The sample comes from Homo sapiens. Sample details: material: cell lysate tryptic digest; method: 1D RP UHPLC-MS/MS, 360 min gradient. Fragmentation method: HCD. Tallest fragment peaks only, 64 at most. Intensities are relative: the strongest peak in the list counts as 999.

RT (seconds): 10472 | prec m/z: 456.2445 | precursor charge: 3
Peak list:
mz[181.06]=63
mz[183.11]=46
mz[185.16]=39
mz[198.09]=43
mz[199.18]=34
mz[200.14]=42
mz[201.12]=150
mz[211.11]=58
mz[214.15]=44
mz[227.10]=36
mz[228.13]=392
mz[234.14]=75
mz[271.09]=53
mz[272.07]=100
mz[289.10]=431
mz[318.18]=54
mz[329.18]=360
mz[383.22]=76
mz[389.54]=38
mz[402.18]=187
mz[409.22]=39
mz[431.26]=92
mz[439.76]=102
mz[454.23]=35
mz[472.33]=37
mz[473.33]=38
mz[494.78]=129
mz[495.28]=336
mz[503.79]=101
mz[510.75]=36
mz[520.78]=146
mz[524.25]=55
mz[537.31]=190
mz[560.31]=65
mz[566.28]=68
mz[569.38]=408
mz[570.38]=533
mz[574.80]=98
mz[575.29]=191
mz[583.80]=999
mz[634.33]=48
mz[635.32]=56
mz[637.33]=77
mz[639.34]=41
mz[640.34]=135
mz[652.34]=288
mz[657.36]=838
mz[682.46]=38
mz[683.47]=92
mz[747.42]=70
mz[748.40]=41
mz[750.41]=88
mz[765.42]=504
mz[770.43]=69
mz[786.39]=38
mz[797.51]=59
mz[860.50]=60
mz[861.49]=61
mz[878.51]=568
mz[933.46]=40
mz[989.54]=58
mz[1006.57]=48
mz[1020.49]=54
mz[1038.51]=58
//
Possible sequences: {"SLC[Carbamidomethyl]QLLDRFSK": "confident"}
Mods: carbamidomethylation on C3; Chemical formula: C59H99N17O18S; Monoisotopic mass: 1365.7075 Da; Precursor mass error: +3.1 ppm; Matched intensity: 54%; Backbone bonds with an ion: 8 of 10; Taxon: Homo sapiens; Precursor neutral mass: 1365.712 Da
Labelled peaks: b2-H2O+ = 183.11, b2+ = 201.12, y2+ = 234.14, internal-C[Carbamidomethyl]Q = 289.10, y6++ = 383.22, y9+++ = 389.54, internal-LC[Carbamidomethyl]Q = 402.18, y7++ = 439.76, y8-H2O++ = 494.78, y8-NH3++ = 495.28, y8++ = 503.79, y4+ = 537.31, y9-H2O++ = 574.80, y9-NH3++ = 575.29, y9++ = 583.80, y5-H2O+ = 634.33, y5-NH3+ = 635.32, y10++ = 640.34, y5+ = 652.34, y6-H2O+ = 747.42, y6-NH3+ = 748.40, y6+ = 765.42, y7-H2O+ = 860.50, y7-NH3+ = 861.49, y7+ = 878.51, y8-NH3+ = 989.54, y8+ = 1006.57